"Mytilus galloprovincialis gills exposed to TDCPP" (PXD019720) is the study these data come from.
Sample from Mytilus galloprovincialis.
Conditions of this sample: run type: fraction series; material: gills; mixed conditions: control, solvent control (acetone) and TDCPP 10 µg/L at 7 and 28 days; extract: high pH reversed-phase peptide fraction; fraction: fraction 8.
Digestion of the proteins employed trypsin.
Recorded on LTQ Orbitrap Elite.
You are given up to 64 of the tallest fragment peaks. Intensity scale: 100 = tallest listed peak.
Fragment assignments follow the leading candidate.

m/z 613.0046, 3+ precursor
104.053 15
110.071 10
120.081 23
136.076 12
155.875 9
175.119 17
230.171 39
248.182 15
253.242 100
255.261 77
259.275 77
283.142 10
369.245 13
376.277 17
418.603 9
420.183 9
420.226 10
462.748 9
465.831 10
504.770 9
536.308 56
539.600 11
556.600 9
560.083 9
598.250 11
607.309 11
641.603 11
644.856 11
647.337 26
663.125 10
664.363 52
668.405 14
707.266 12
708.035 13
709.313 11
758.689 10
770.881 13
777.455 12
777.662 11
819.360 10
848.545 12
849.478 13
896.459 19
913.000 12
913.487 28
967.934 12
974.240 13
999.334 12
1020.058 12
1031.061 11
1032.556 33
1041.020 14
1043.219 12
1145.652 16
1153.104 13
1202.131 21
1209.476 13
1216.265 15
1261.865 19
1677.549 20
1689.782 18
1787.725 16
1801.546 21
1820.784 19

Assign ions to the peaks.
376.277,y1
536.308,y2
664.363,y3
777.455,y4
668.405,b4
913.487,b6
647.337,y3-NH3
896.459,b6-NH3
283.142,internal PGQ
104.053,immonium M
120.081,immonium F
230.171,intact tag

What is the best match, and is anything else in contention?
(+229.16)-RPGQMNFIQC(+57.02)K(+229.16)
Certainty: 99%